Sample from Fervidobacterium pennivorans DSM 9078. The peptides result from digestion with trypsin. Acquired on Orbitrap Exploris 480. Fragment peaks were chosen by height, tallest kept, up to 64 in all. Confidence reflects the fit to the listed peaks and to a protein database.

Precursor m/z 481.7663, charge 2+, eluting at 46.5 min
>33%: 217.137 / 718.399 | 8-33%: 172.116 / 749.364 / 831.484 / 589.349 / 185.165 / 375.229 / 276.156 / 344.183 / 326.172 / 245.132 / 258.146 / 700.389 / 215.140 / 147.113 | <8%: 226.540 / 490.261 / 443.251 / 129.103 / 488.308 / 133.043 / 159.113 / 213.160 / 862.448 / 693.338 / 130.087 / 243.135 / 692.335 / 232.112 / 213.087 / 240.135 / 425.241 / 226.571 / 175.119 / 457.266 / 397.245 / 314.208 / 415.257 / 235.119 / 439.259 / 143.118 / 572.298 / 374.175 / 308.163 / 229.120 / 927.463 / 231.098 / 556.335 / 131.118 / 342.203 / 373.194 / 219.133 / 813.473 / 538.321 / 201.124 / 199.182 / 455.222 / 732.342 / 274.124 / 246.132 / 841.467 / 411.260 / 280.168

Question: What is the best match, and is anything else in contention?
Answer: MLETLVEK
Estimated confidence: confident, 99%
Runners-up: none

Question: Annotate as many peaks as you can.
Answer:
147.113 → y(1)+
276.156 → y(2)+
375.229 → y(3)+
488.308 → y(4)+
718.399 → y(6)+
831.484 → y(7)+
245.132 → b(2)+
374.175 → b(3)+
129.103 → y(1)-H2O+
130.087 → y(1)-NH3+
258.146 → y(2)-H2O+
700.389 → y(6)-H2O+
813.473 → y(7)-H2O+
217.137 → a(2)+
185.165 → internal-LV-CO
201.124 → internal-VE-CO
213.087 → internal-ET-H2O
213.160 → internal-LV
215.140 → internal-TL
229.120 → internal-VE
231.098 → internal-ET
243.135 → internal-LE
314.208 → internal-TLV
326.172 → internal-LET-H2O
342.203 → internal-LVE
344.183 → internal-LET
443.251 → internal-ETLV
457.266 → internal-LETL

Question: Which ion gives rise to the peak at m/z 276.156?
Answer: The ion observed at m/z 276.156 is y(2)+. It represents the last 2 residues (EK), charge 1+.

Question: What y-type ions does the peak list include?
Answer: y1, y2, y3, y4, y6 and y7.

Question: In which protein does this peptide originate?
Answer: Peptidase family protein (Ferpe_1936, H9UEP2), residues 1 to 8.